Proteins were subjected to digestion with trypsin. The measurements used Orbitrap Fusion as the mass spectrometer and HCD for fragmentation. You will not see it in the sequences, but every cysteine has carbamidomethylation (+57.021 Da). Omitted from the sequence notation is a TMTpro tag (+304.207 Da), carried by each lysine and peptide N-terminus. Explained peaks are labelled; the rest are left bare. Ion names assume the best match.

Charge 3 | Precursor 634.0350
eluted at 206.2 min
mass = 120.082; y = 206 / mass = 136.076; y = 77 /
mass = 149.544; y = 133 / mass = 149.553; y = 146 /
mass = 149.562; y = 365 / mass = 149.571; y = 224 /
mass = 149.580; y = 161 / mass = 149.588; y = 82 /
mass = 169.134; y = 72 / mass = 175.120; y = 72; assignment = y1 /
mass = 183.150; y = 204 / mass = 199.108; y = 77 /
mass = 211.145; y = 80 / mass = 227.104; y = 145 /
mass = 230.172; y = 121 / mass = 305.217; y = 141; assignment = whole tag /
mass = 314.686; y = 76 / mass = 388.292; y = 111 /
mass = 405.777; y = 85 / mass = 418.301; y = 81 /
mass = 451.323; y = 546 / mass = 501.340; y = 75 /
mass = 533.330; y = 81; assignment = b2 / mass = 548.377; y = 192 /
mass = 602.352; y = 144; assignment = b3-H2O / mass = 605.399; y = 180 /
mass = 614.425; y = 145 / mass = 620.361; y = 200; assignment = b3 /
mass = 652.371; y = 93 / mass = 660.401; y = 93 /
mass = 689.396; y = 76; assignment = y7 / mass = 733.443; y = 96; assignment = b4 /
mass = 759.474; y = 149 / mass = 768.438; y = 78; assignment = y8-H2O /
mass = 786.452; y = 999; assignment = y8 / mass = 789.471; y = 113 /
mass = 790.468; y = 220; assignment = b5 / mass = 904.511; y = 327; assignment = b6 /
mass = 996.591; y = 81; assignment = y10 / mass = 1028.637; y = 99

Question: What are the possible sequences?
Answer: {"DLSIGNPIPTVVSGAR": "confident, 98%"}

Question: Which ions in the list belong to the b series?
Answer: b2, b3, b4, b5 and b6.